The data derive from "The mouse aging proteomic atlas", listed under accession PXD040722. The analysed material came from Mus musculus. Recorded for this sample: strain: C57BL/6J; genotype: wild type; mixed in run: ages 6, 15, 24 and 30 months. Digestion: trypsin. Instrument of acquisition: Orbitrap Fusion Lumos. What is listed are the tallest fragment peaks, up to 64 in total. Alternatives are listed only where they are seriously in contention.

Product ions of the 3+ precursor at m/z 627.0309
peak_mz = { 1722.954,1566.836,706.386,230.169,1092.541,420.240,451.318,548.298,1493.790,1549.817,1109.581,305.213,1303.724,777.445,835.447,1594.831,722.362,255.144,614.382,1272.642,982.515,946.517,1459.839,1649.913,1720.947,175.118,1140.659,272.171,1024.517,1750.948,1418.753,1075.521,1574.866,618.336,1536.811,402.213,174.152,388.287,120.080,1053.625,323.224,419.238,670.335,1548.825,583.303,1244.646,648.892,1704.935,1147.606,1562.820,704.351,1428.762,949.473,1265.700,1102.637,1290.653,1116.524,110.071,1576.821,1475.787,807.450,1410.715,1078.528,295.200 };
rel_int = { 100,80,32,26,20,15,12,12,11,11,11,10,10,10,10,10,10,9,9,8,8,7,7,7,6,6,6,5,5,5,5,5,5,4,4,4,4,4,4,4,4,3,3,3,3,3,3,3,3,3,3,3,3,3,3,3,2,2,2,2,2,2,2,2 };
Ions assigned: 451.318 (y(1)) | 614.382 (y(2)) | 777.445 (y(3)) | 648.892 (y(5)^2) | 1459.839 (y(6)) | 420.240 (b(1)) | 583.303 (b(2)) | 670.335 (b(3)) | 1102.637 (b(4)) | 1265.700 (b(5)) | 1428.762 (b(6)) | 305.213 (tag ion)
Best match: (tmtpro)-DYSK(tmtpro)YYK(tmtpro) (confidence 0.99)
Modifications: a TMTpro tag on the N-terminus, a TMTpro tag on K4 and a TMTpro tag on K7
Formula: C70[13C]21H138N12[15N]6O23
Precursor mass error: -0.0 ppm
Share of listed intensity explained: 14%
Backbone bonds with an ion: 6 of 6
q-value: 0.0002